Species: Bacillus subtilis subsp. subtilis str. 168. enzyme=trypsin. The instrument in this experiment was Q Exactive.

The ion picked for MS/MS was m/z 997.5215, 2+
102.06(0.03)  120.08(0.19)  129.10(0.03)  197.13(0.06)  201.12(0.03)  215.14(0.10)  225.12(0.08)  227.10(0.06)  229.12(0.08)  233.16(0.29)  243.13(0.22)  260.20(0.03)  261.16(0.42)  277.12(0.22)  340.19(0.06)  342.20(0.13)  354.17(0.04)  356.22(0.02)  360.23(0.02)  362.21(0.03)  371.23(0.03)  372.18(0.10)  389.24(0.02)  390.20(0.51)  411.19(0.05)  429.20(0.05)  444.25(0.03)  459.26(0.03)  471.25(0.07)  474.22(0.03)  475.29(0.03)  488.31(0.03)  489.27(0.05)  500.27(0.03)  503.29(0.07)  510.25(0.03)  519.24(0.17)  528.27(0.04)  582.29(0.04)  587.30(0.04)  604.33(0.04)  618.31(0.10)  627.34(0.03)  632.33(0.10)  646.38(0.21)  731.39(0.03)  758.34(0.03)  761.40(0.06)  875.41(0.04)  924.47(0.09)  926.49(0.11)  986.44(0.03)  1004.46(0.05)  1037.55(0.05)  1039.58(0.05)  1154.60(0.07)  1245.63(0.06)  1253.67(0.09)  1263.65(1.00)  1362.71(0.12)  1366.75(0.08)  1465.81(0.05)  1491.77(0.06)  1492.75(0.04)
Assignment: LFEIEVPEIYDGTVELK [very strong]
Mods: none
Precursor error: -0.6 ppm
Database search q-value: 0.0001
Protein match: Transcription termination/antitermination protein NusA (nusA, P32727)
Position in protein: 207-223
Measured neutral mass: 1993.028 Da
Residues the ladder does not order: L1-F2, P7-E8, G12-T13, L16-K17
Peak identities:
102.06(0.03)[imm. E]  120.08(0.19)[imm. F]  129.10(0.03)[y1-H2O]  197.13(0.06)[int VP]  201.12(0.03)[int TV]  215.14(0.10)[int EI-CO]  225.12(0.08)[int EI-H2O]  227.10(0.06)[int PE]  229.12(0.08)[int EV]  233.16(0.29)[a2]  243.13(0.22)[int EI]  260.20(0.03)[y2]  261.16(0.42)[b2]  277.12(0.22)[int FE]  340.19(0.06)[int PEI]  342.20(0.13)[int IEV]  354.17(0.04)[int EIE-H2O]  356.22(0.02)[?]  360.23(0.02)[?]  362.21(0.03)[a3]  371.23(0.03)[y3-H2O]  372.18(0.10)[int EIE]  389.24(0.02)[y3]  390.20(0.51)[b3]  411.19(0.05)[?]  429.20(0.05)[?]  444.25(0.03)[?]  459.26(0.03)[?]  471.25(0.07)[?]  474.22(0.03)[?]  475.29(0.03)[a4]  488.31(0.03)[y4]  489.27(0.05)[?]  500.27(0.03)[?]  503.29(0.07)[b4]  510.25(0.03)[?]  519.24(0.17)[int FEIE]  528.27(0.04)[?]  582.29(0.04)[?]  587.30(0.04)[?]  604.33(0.04)[a5]  618.31(0.10)[?]  627.34(0.03)[?]  632.33(0.10)[b5]  646.38(0.21)[y6]  731.39(0.03)[b6]  758.34(0.03)[?]  761.40(0.06)[y7]  875.41(0.04)[?]  924.47(0.09)[y8]  926.49(0.11)[?]  986.44(0.03)[?]  1004.46(0.05)[?]  1037.55(0.05)[y9]  1039.58(0.05)[?]  1154.60(0.07)[?]  1245.63(0.06)[y11-H2O]  1253.67(0.09)[?]  1263.65(1.00)[y11]  1362.71(0.12)[y12]  1366.75(0.08)[?]  1465.81(0.05)[?]  1491.77(0.06)[y13]  1492.75(0.04)[?]